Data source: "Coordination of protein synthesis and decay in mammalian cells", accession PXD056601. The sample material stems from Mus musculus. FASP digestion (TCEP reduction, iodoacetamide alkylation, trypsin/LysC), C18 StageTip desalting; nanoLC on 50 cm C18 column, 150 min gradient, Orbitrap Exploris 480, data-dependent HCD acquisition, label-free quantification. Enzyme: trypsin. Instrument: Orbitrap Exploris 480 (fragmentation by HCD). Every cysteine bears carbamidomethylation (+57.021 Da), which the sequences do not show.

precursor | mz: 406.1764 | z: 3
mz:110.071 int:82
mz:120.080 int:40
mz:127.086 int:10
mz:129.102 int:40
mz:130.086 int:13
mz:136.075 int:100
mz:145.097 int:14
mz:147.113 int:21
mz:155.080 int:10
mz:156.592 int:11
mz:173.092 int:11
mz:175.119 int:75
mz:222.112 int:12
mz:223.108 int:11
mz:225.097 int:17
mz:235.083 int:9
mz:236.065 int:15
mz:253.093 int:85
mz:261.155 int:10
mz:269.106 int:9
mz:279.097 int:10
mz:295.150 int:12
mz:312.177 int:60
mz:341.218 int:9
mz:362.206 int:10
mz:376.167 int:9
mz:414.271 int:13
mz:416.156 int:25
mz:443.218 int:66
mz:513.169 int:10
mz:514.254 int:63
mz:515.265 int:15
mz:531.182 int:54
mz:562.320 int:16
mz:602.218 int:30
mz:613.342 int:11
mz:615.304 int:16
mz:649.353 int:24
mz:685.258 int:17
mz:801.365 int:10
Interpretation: DHYDATAMHR
Est. probability: 99%
Calculated monoisotopic mass: 1215.5091 Da | Intensity explained: 75% | Cleavages seen: 8 of 9 | Species: Mus musculus | Precursor neutral mass: 1215.507 Da | Residues whose order the peaks leave open: D1-H2
Peak identities:
y1	175.119
y2	312.177
y2²⁺	156.592
y3	443.218
y3²⁺	222.112
y4	514.254
y5	615.304
y7	801.365
b2	253.093
b3	416.156
b4	531.182
b5	602.218
y2-NH3	295.150
b2-H2O	235.083
b4-H2O	513.169
b6-H2O	685.258
a2	225.097
AT-CO internal	145.097
AT-H2O internal	155.080
AT internal	173.092
MH internal	269.106
YD internal	279.097
H immonium	110.071
Y immonium	136.075